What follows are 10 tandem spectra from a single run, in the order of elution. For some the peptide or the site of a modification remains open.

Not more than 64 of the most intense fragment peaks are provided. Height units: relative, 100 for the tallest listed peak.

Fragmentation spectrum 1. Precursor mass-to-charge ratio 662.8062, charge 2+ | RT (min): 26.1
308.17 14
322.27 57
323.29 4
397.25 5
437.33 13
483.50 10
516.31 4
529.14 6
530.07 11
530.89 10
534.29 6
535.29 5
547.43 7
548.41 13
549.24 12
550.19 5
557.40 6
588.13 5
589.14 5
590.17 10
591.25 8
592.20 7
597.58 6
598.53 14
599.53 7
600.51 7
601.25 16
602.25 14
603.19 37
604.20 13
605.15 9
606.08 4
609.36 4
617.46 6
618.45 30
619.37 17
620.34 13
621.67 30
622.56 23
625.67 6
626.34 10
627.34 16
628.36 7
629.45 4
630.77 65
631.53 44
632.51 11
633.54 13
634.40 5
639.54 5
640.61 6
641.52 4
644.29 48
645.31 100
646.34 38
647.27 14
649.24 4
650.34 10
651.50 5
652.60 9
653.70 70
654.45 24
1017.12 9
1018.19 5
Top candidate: ETEGLRQ[Deamidated]EM[Oxidation]SK
Probability: 30%
Next best: something else (confidence 70%)
Precursor neutral mass: 1323.598 Da
Assigned peaks: y(8)++ (483.50), y(10)++ (598.53), b(5) (530.07), prec-H2O++ (653.70)

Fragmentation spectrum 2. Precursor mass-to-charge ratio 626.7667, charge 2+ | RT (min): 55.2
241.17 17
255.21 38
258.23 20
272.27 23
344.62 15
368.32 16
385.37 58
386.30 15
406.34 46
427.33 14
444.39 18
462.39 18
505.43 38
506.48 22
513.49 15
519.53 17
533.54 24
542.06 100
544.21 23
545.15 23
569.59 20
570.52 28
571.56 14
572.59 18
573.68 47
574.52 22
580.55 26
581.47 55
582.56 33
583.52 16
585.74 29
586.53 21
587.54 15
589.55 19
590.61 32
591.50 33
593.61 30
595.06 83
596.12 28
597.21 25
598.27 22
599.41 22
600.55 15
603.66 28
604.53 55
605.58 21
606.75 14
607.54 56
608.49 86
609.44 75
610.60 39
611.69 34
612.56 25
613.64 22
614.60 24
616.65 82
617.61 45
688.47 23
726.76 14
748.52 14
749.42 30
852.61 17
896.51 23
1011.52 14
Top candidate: LGADM[Oxidation]EDVC[Propionamide]GR
Probability: 70%
Next best: something else (confidence 30%)
Precursor neutral mass: 1251.519 Da
Assigned peaks: y(3) (406.34), y(4) (505.43), y(6) (749.42), y(7) (896.51), y(8) (1011.52), y(9)++ (542.06), y(10)++ (570.52), b(7) (748.52)

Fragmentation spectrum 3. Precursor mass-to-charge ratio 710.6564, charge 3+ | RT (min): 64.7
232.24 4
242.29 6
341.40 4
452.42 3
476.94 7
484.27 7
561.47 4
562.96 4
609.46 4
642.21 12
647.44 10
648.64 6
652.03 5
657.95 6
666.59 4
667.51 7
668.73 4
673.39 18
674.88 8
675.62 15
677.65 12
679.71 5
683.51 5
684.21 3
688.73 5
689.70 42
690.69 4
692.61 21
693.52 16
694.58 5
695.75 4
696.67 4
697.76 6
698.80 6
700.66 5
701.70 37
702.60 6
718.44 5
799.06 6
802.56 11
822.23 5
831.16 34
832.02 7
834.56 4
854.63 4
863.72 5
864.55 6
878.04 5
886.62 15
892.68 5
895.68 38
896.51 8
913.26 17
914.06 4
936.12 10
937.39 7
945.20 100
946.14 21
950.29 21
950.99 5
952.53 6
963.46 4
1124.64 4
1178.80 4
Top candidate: LKVEGYSGTAGDSM[Oxidation]AYHN[Deamidated]GR
Probability: 98%
Chemical formula: C89H136N26O33S | Precursor error: -0.5 ppm | Share of listed intensity explained: 46% | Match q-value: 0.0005 | Protein's organism: Homo sapiens | Precursor neutral mass: 2128.947 Da
Assigned peaks: y(2) (232.24), y(4) (484.27), y(5) (647.44), y(6) (718.44), y(8) (952.53), y(10) (1124.64), y(10)++ (562.96), y(13)++ (677.65), y(15)++ (802.56), y(16)++ (831.16), y(17)++ (895.68), y(18)++ (945.20), b(2) (242.29), b(3) (341.40), b(8) (834.56), b(18)++ (950.29), y(17)-H2O++ (886.62), y(18)-H2O++ (936.12), b(6)-NH3 or y(19)+++ (673.39)

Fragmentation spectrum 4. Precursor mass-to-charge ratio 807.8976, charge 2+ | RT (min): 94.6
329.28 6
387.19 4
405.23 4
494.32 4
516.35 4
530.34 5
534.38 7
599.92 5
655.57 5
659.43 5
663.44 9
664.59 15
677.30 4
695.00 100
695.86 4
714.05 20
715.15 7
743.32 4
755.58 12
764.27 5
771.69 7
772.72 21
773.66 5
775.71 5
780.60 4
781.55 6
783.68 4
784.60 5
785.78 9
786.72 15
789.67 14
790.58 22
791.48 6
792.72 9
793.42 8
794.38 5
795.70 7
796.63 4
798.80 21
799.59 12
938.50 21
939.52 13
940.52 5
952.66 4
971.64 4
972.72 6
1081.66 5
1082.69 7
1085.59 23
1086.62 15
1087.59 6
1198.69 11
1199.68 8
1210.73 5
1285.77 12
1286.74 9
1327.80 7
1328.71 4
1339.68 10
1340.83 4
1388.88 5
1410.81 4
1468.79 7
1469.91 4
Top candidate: STVELFKFQ[Deamidated]EEEK
Probability: 99%
Chemical formula: C73H111N15O26 | Precursor error: -1.1 ppm | Share of listed intensity explained: 44% | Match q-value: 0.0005 | Protein's organism: Homo sapiens | Precursor neutral mass: 1613.781 Da
Assigned peaks: y(3) (405.23), y(4) (534.38), y(5) (663.44), y(7) (938.50), y(8) (1085.59), y(9) (1198.69), y(9)++ (599.92), y(10) (1327.80), y(10)++ (664.59), y(11)++ (714.05), b(5) (530.34), b(6) (677.30), b(8) (952.66), b(9) (1081.66), b(10) (1210.73), b(11) (1339.68), b(12) (1468.79), y(3)-H2O (387.19), y(4)-H2O (516.35), y(6)-NH3 (793.42), y(12)-H2O++ (755.58), b(6)-H2O (659.43), prec-H2O++ (798.80), y(6)-NH3 M+1 (794.38), y(7) M+1 (939.52), y(8) M+1 (1086.62), y(9) M+1 (1199.68), y(10) M+1 (1328.71), b(11) M+1 (1340.83), b(12) M+1 (1469.91)

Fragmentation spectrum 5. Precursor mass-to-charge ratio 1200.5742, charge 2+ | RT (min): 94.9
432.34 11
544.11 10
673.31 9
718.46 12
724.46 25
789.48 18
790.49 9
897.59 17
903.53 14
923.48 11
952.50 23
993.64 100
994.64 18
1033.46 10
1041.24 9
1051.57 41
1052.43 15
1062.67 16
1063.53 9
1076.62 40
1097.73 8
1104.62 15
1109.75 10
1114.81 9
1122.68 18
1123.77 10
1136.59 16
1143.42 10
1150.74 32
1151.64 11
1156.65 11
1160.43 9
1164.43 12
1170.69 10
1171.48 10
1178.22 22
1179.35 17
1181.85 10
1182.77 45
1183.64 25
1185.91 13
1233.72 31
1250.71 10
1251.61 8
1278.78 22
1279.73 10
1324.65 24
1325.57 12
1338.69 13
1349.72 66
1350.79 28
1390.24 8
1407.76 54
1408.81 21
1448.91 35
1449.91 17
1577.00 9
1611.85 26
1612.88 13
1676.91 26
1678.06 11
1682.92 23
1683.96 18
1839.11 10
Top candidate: KD[Methyl]GSC[Carbamidomethyl]GVAYVVQEPGDYEVSVK
Probability: 35%
Next best: something else (confidence 65%)
Precursor neutral mass: 2399.134 Da
Assigned peaks: y(4) (432.34), y(6) (724.46), y(9) (993.64), y(10) (1122.68), y(11) (1250.71), y(12) (1349.72), y(13) (1448.91), y(14) (1611.85), y(15) (1682.92), y(17) (1839.11), y(21)++ (1136.59), b(7) (718.46), b(8) (789.48), b(9) (952.50), b(10) (1051.57), b(11) (1150.74), b(12) (1278.78), b(13) (1407.76), b(16) (1676.91), y(10)-H2O (1104.62), b(8) M+1 (790.49), y(9) M+1 (994.64), b(10) M+1 (1052.43), y(10) M+1 (1123.77), b(11) M+1 (1151.64), y(11) M+1 (1251.61), b(12) M+1 (1279.73), y(12) M+1 (1350.79), b(13) M+1 (1408.81), y(13) M+1 (1449.91), y(14) M+1 (1612.88), b(16) M+1 (1678.06), y(15) M+1 (1683.96)

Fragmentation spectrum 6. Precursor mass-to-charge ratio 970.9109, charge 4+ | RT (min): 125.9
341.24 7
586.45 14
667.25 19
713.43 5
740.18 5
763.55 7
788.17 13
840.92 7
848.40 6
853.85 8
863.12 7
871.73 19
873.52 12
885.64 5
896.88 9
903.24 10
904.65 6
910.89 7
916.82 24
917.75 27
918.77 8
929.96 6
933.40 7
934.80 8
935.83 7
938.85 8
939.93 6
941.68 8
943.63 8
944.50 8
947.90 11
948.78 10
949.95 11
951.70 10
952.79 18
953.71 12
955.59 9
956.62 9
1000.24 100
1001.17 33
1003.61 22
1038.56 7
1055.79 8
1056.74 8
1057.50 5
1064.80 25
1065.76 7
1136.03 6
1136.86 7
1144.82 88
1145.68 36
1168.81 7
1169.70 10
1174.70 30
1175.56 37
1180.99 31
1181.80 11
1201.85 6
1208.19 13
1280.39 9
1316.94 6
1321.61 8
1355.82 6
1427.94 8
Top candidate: IQVPDC[Carbamidomethyl]C[Carbamidomethyl]PGFFGTLC[Carbamidomethyl]EPC[Carbamidomethyl]PGGLGGVC[Carbamidomethyl]SGHGQC[Carbamidomethyl]QDR picked at isotope +1
Probability: 80%
Next best: something else (confidence 20%)
Precursor neutral mass: 3879.614 Da (M+1 peak)
Assigned peaks: y(17)++ (871.73), y(19)++ (1000.24), y(19)+++ (667.25), y(20)++ (1064.80), y(21)++ (1144.82), y(24)+++ (853.85), b(3) (341.24), b(6) (713.43), b(7) (873.52), b(11) (1321.61), b(21)++ (1175.56), y(18)++ or y(26)+++ (951.70), b(10) or y(32)-H2O+++ (1174.70), y(24)++ or b(24)-H2O++ (1280.39)

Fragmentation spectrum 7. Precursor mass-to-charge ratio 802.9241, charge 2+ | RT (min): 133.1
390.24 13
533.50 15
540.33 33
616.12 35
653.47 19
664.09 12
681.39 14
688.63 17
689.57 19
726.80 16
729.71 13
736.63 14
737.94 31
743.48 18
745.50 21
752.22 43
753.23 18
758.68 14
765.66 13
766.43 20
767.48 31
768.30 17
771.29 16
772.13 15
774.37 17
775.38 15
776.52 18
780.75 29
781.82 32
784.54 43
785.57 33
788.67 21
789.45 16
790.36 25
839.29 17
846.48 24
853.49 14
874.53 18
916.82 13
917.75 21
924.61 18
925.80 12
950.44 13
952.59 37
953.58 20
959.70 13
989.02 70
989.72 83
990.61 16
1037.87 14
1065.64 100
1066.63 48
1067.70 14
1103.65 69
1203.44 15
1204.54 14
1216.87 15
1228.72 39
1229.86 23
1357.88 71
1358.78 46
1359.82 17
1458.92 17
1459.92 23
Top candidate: [Formyl]-RPWNVASLIYETK
Probability: 30%
Next best: something else (confidence 70%)
Precursor neutral mass: 1603.834 Da
Assigned peaks: y(4) (540.33), y(6) (766.43), y(7) (853.49), y(8) (924.61), b(5) (681.39), b(8) (952.59), b(9) (1065.64), b(9)++ (533.50), b(10) (1228.72), b(11) (1357.88), b(12) (1458.92), y(5) or a(5) (653.47), y(8) M+1 (925.80), b(8) M+1 (953.58), b(9) M+1 (1066.63), b(10) M+1 (1229.86), b(11) M+1 (1358.78)

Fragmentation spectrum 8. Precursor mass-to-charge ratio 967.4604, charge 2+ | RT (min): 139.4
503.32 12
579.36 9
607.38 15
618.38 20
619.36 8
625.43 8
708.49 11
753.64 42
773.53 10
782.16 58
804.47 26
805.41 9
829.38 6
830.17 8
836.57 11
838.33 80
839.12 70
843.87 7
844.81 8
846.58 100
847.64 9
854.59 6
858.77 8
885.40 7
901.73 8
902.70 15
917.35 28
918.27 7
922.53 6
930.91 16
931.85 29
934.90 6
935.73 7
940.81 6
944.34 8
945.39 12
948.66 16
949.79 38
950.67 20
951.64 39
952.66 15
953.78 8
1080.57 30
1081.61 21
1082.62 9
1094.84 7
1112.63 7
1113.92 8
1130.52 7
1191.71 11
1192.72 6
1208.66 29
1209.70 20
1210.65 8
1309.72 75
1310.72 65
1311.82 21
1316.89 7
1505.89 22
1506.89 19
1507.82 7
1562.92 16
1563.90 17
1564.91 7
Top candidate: EQ[Deamidated]LGPVTQEFWDNLEK
Probability: 80%
Next best: EQLGPVTQ[Deamidated]EFWDNLEK (confidence 10%)
The fragments leave the site open.
Precursor neutral mass: 1932.906 Da
Assigned peaks, assuming the first: y(4) (503.32), y(5) (618.38), y(6) (804.47), y(7) (951.64), y(8) (1080.57), y(9) (1208.66), y(10) (1309.72), y(12) (1505.89), y(12)++ (753.64), y(13) (1562.92), y(13)++ (782.16), y(14)++ (838.33), b(6) (625.43), b(8) (854.59), b(10) (1130.52), b(11) (1316.89), y(9)-NH3 (1191.71), b(6)-H2O (607.38), b(7)-H2O (708.49), b(8)-H2O (836.57), b(10)-H2O (1112.63), y(5) M+1 (619.36), y(6) M+1 (805.41), y(7) M+1 (952.66), y(8) M+1 (1081.61), y(9)-NH3 M+1 (1192.72), y(9) M+1 (1209.70), y(10) M+1 (1310.72), y(12) M+1 (1506.89), y(13) M+1 (1563.90)

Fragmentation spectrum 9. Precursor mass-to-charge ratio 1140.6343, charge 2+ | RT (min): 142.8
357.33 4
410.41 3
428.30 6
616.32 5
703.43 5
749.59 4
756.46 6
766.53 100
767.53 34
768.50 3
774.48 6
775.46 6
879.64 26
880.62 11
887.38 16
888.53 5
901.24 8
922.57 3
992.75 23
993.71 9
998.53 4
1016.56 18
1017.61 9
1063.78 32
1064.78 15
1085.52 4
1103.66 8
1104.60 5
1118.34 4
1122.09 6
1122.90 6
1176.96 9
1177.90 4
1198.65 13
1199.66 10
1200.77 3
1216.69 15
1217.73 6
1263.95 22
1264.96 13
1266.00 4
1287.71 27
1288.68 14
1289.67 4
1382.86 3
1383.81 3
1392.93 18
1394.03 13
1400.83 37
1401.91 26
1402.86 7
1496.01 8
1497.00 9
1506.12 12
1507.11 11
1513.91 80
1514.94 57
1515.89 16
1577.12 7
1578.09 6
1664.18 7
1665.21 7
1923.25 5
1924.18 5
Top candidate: IYSN[Deamidated]HSALESLALIPLQAPLK picked at isotope +1
Probability: 90%
Chemical formula: C105H171N25O31 | Share of listed intensity explained: 90% | Protein's organism: Homo sapiens | Precursor neutral mass: 2279.254 Da (M+1 peak)
Assigned peaks: y(3) (357.33), y(4) (428.30), y(7) (766.53), y(8) (879.64), y(9) (992.75), y(10) (1063.78), y(11) (1176.96), y(12) (1263.95), y(13) (1392.93), y(14) (1506.12), y(15) (1577.12), y(16) (1664.18), y(17)++ (901.24), b(5) (616.32), b(6) (703.43), b(7) (774.48), b(8) (887.38), b(9) (1016.56), b(10) (1103.66), b(11) (1216.69), b(12) (1287.71), b(13) (1400.83), b(14) (1513.91), b(18) (1923.25), y(4)-H2O (410.41), y(7)-NH3 (749.59), b(7)-H2O (756.46), b(9)-H2O (998.53), b(10)-H2O (1085.52), b(11)-H2O (1198.65), b(13)-H2O (1382.86), b(14)-H2O (1496.01), y(7) M+1 (767.53), y(8) M+1 (880.62), b(8) M+1 (888.53), y(9) M+1 (993.71), b(9) M+1 (1017.61), y(10) M+1 (1064.78), b(10) M+1 (1104.60), y(11) M+1 (1177.90), b(11) M+1 (1217.73), y(12) M+1 (1264.96), b(12) M+1 (1288.68), y(13) M+1 (1394.03), b(13) M+1 (1401.91), y(14) M+1 (1507.11), b(14) M+1 (1514.94), y(15) M+1 (1578.09), y(16) M+1 (1665.21), b(18) M+1 (1924.18)

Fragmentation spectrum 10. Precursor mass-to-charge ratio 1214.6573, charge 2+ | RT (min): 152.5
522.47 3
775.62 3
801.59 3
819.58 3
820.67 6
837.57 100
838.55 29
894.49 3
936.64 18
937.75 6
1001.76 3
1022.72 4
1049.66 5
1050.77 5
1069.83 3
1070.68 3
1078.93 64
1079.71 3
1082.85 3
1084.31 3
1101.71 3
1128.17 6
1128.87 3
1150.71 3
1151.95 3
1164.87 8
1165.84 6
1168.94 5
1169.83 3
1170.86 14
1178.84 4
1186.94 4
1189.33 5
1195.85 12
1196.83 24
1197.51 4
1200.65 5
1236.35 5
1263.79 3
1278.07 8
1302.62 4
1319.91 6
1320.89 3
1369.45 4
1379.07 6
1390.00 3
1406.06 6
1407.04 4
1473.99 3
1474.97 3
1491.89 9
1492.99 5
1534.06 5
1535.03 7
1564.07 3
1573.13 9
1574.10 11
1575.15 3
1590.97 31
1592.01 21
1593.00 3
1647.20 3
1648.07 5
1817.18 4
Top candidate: GDVPGGQGLLQQLDLVPAFSLFR picked at isotope +1
Probability: 99%
Chemical formula: C111H175N29O32 | Share of listed intensity explained: 69% | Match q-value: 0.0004 | Protein's organism: Homo sapiens | Precursor neutral mass: 2427.300 Da (M+1 peak)
Assigned peaks: y(4) (522.47), y(7) (837.57), y(8) (936.64), y(9) (1049.66), y(10) (1164.87), y(11) (1278.07), y(12) (1406.06), y(13) (1534.06), y(14) (1647.20), y(16) (1817.18), y(18)++ (1001.76), y(20)++ (1078.93), b(10) (894.49), b(11) (1022.72), b(12) (1150.71), b(13) (1263.79), b(15) (1491.89), b(16) (1590.97), y(7)-H2O (819.58), y(7)-NH3 (820.67), b(15)-H2O (1473.99), b(16)-H2O (1573.13), b(16)-NH3 (1574.10), y(7) M+1 (838.55), y(8) M+1 (937.75), y(10) M+1 (1165.84), y(12) M+1 (1407.04), b(15) M+1 (1492.99), b(16)-NH3 M+1 (1575.15), b(16) M+1 (1592.01)

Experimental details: Source organism: Homo sapiens. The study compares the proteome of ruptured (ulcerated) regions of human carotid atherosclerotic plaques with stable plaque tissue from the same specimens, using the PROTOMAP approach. Proteins were digested with trypsin. The fragments were produced by CID. Expect fragment mass errors of up to 0.5 m/z.